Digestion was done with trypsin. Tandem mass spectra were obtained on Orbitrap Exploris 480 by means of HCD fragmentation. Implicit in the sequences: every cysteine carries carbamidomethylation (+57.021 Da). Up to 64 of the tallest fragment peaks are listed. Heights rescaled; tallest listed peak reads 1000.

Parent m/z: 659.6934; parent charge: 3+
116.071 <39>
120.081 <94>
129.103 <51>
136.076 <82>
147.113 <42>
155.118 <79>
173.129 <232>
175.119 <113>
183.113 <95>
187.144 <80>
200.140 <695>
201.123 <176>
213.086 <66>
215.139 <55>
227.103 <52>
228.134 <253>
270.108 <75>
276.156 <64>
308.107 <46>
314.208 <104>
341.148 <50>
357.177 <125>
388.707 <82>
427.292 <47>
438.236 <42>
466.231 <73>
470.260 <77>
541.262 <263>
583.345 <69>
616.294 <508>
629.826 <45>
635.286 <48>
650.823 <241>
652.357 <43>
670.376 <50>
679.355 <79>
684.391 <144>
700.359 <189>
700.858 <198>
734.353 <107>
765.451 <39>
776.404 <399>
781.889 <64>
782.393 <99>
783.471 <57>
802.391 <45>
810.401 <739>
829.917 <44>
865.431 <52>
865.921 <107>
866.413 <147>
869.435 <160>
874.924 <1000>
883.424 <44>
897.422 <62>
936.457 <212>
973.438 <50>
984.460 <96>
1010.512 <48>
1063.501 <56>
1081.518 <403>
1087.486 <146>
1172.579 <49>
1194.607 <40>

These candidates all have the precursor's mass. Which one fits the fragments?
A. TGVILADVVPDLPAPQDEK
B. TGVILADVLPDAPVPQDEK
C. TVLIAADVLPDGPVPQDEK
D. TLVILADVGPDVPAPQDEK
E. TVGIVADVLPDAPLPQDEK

Answer: C, TVLIAADVLPDGPVPQDEK.

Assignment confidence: almost certain, 99%
Annotation: {"y1-H2O": 129.103, "y1": 147.113, "a2": 173.129, "b2-H2O": 183.113, "b2": 201.123, "internal PDG": 270.108, "y2": 276.156, "b3": 314.208, "internal PQD": 341.148, "internal AADV": 357.177, "b4": 427.292, "internal PDGPV": 466.231, "y10^2": 541.262, "y5": 616.294, "b7": 684.391, "b8-H2O": 765.451, "y8": 869.435, "y9": 984.460, "y10-H2O": 1063.501, "y10": 1081.518, "y11": 1194.607}